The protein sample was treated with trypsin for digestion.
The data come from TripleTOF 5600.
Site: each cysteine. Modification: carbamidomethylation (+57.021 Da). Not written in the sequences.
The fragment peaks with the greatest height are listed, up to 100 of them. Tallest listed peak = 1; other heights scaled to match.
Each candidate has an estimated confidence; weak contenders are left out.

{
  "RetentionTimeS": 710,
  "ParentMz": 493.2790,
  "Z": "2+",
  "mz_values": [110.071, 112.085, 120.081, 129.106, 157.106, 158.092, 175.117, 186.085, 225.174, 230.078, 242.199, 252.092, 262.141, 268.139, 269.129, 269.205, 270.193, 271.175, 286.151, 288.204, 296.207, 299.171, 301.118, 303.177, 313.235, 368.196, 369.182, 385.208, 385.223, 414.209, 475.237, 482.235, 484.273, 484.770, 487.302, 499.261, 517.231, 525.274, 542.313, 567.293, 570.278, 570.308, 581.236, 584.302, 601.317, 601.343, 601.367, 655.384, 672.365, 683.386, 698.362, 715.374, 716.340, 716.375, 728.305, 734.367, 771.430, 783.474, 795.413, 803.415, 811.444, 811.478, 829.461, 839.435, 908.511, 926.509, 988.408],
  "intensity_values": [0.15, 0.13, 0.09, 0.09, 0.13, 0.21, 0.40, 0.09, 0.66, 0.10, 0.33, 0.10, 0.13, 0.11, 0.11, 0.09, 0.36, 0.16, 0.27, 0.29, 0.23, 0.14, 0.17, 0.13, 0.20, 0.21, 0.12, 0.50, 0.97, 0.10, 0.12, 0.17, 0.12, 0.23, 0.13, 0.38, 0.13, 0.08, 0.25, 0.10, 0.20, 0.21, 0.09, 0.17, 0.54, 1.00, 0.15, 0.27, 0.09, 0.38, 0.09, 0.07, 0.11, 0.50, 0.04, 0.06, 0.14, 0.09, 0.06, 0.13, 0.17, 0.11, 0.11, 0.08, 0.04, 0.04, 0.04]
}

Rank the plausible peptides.
  RIN(deam)NALQR - 0.95

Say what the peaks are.
112.085 [imm R-NH3]; 157.106 [y1-H2O]; 158.092 [y1-NH3]; 175.117 [y1]; 186.085 [internal-NA]; 230.078 [internal-N(deam)N]; 242.199 [a2]; 270.193 [b2]; 286.151 [y2-NH3]; 299.171 [internal-NAL]; 301.118 [internal-N(deam)NA]; 303.177 [y2]; 368.196 [b3-NH3]; 385.223 [b3]; 482.235 [b4-NH3]; 484.273 [prec-H2O²⁺]; 484.770 [prec-NH3²⁺]; 487.302 [y4]; 499.261 [b4]; 542.313 [a5]; 570.308 [b5]; 584.302 [y5-NH3]; 601.343 [y5]; 655.384 [a6]; 683.386 [b6]; 716.375 [y6]; 811.444 [b7]; 829.461 [y7]

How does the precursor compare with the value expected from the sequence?
theoretical_mz=493.2805; error=-3.1 ppm.

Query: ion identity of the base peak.
m/z 601.343 is y5: the last 5 residues (NALQR), charge 1+.

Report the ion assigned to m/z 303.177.
That peak, m/z 303.177, is y2: the last 2 residues (QR), charge 1+.